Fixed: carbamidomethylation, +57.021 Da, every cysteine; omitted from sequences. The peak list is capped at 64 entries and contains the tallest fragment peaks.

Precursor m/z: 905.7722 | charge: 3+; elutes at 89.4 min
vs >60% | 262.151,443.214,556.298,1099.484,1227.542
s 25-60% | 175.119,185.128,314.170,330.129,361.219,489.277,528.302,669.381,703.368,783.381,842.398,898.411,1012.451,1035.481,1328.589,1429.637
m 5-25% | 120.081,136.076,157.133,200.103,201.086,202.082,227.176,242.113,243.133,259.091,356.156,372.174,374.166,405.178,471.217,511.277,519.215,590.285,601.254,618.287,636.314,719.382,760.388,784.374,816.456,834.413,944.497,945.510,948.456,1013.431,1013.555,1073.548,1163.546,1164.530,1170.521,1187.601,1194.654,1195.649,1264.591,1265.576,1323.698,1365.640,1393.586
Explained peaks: 556.30: b5, 443.21: b4, 262.15: y2, 1099.48: y9, 1227.54: y11, 669.38: b6, 1429.64: y13, 1328.59: y12, 185.13: b2, 1012.45: y8, 783.38: y6, 898.41: y7, 528.30: a5, 489.28: y4, 175.12: y1, 330.13: int(AEE), 1035.48: y9-CH4SO, 314.17: b3, 361.22: y3, 1163.55: y11-CH4SO, 201.09: int(AE), 1170.52: y10, 636.31: y5, 120.08: F immonium, 1365.64: y13-CH4SO, 816.46: b7, 948.46: y8-CH4SO, 719.38: y6-CH4SO, 157.13: a2, 202.08: int(SN), 1264.59: y12-CH4SO, 259.09: int(EE), 1073.55: b10, 372.17: int(EEL), 1187.60: b11, 834.41: y7-CH4SO, 243.13: int(EL), 405.18: int(FGAE), 227.18: int(LI)
Rank 1: IAEELIFGAENVTTGASNDFM(ox)QVSR, very high
Mods: oxidation on M21
Formula: C116H183N31O42S
Matched intensity: 77%
Bond coverage: 21 of 24
Residues the ladder does not order: I1-A2, G8-E10

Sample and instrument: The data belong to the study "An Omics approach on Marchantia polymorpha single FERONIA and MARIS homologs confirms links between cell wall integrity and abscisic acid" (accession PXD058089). The sample originates from Marchantia polymorpha. Sample conditions: run type: fraction series; material: thallus with rhizoids; pooled conditions: Tak-1, Tak-2, Mpfer-1, Mpmri-1; extract: strong cation exchange fractionation; fraction: SCX fraction 5. The protease used was trypsin. For these measurements the instrument was Q Exactive Plus and fragmentation was done by HCD.